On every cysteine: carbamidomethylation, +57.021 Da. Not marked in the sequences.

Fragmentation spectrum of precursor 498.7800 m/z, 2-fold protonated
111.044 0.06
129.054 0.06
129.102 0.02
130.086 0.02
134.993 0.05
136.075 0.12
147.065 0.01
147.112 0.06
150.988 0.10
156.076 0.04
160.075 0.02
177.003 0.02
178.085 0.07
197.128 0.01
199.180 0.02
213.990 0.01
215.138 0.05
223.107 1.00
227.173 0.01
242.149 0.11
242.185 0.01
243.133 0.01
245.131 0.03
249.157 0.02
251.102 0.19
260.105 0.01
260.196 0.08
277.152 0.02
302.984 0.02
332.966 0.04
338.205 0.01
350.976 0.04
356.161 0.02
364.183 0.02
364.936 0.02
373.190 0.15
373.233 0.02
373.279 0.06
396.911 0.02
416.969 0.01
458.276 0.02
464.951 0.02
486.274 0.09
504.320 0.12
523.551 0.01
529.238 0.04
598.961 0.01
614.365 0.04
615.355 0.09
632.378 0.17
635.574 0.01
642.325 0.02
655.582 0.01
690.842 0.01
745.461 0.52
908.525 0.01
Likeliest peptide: SYLQMLLK isolated at M+1
Assignment confidence: strong, 90%
Also possible: -
Elemental formula: C46H78N10O12S
Theoretical neutral mass: 994.5521 Da
Share of listed intensity explained: 77%
Backbone bonds with an ion: 7 of 7
Organism: Homo sapiens
Order taken from the database: none
Annotation:
m/z 129.102: y1-H2O
m/z 130.086: y1-NH3
m/z 136.075: Imm-Y
m/z 147.112: y1
m/z 199.180: LL-CO internal
m/z 223.107: a2
m/z 227.173: LL internal
m/z 242.149: LQ internal
m/z 242.185: y2-H2O
m/z 245.131: ML internal
m/z 249.157: YL-CO internal
m/z 251.102: b2
m/z 260.105: QM internal
m/z 260.196: y2
m/z 277.152: YL internal
m/z 364.183: b3
m/z 373.190: LQM internal
m/z 373.233: y6^2
m/z 373.279: y3
m/z 486.274: LQML internal
m/z 504.320: y4
m/z 615.355: y5-NH3
m/z 632.378: y5
m/z 745.461: y6
m/z 908.525: y7

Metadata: The biological material was derived from Homo sapiens. Protease used: trypsin. The technique used to fragment the peptides was HCD.